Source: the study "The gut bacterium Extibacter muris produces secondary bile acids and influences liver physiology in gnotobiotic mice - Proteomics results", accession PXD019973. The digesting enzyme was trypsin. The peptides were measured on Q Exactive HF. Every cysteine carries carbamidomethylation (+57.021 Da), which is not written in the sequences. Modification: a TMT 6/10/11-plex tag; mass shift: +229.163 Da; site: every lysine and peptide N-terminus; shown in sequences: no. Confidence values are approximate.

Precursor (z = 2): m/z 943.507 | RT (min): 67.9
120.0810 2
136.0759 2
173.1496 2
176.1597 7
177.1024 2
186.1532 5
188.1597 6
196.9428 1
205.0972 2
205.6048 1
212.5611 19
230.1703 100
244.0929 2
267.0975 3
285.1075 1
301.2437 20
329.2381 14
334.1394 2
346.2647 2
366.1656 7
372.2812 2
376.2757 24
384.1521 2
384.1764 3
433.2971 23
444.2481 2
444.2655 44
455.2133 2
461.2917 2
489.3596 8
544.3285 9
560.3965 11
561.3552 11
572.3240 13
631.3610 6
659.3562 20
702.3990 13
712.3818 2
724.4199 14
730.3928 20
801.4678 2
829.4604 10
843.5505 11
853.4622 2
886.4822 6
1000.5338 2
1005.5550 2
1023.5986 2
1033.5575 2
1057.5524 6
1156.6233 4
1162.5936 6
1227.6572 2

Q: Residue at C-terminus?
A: K (lysine).

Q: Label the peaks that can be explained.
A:
whole tag 230.17
b2 444.27
y1 376.28
y2 433.30
b5 730.39
a1 301.24
b4 659.36
y4 724.42
b1 329.24
b3 572.32
a5 702.40
y3 561.36
b6 829.46
a3 544.33
b7 886.48
a4 631.36
b9 1162.59
y7 1057.55
y8 1156.62
immonium Y 136.08
internal DQ 244.09
immonium F 120.08
internal GF 205.10
y5 853.46
internal GFE 334.14
a8 1005.56
b8 1033.56
a6 801.47
y9 1227.66
internal GF-28 177.10
y6 1000.53
b5-18 712.38

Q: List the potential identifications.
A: VDQSAVGFEYQGK - almost certain

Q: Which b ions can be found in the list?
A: b1, b2, b3, b4, b5, b6, b7, b8 and b9.

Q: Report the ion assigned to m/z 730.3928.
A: The peak at m/z 730.3928 comes from b5, that is, the first 5 residues (VDQSA), charge 1+.

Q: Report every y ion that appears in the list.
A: y1, y2, y3, y4, y5, y6, y7, y8 and y9.